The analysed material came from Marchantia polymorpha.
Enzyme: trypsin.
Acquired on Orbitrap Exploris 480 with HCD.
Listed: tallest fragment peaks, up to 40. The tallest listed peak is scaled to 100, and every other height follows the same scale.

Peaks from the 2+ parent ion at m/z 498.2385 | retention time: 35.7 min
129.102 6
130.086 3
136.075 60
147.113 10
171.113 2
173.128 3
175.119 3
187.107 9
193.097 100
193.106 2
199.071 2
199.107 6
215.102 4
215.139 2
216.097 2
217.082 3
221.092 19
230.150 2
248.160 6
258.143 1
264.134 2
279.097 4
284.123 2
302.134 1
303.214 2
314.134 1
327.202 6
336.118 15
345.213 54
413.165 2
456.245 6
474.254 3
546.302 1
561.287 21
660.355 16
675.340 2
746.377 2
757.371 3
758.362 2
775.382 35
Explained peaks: 193.097 a2, 136.075 immonium Y, 345.213 y3, 775.382 y7, 561.287 y5, 221.092 b2, 660.355 y6, 336.118 b3, 147.113 y1, 187.107 int(VS), 248.160 y2, 129.102 y1-H2O, 456.245 y4-H2O, 199.107 int(PT), 327.202 y3-H2O, 279.097 int(YD), 215.102 int(DV), 474.254 y4, 757.371 y7-H2O, 130.086 y1-NH3, 217.082 int(SE), 284.123 int(DVS-H2O), 171.113 int(PT-CO), 230.150 y2-H2O, 199.071 int(SE-H2O), 758.362 y7-NH3, 314.134 int(SEP), 302.134 int(DVS)
ID: GYDVSEPTK (0.99)
PTMs: none; Formula: C43H66N10O17; Monoisotopic mass: 994.4607 Da; Mass error: +1.7 ppm; Matched intensity: 95%; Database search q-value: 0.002; Taxon: Marchantia polymorpha; Precursor neutral mass: 994.462 Da; Specificity: one end was not made by the enzyme; Order not fixed by the main ion series: G1-Y2